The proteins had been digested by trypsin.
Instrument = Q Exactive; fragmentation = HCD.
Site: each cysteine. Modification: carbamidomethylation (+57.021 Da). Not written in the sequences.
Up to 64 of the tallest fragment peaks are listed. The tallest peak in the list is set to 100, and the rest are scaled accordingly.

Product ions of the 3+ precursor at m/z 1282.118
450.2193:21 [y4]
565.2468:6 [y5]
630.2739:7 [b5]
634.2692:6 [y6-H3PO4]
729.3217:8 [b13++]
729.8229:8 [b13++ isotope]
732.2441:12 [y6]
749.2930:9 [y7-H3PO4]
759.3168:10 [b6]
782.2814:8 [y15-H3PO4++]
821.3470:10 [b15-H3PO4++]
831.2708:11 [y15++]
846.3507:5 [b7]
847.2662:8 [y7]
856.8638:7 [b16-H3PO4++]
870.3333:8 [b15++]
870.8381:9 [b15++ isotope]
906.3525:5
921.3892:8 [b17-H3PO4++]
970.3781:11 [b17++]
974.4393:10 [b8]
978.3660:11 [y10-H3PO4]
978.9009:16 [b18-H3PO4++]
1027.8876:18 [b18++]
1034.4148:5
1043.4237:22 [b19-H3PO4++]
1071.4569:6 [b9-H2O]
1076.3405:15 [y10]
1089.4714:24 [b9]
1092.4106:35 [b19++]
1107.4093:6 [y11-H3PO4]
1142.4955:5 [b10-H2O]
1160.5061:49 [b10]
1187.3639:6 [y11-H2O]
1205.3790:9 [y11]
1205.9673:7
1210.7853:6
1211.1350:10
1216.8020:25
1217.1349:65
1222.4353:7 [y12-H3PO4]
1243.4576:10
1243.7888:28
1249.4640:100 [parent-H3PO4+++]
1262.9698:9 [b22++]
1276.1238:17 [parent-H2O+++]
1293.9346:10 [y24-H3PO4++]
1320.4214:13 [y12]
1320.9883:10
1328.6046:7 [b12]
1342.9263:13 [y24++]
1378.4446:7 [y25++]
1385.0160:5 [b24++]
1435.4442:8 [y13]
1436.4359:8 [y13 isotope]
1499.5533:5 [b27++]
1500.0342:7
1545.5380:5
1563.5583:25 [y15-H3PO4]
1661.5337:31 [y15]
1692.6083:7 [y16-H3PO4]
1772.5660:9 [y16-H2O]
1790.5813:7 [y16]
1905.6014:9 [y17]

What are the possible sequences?
KNEEEESKDAPAES[+79.9663]DAEDEPEDDEGGDDS[+79.9663]DSESK
Match probability: 0.95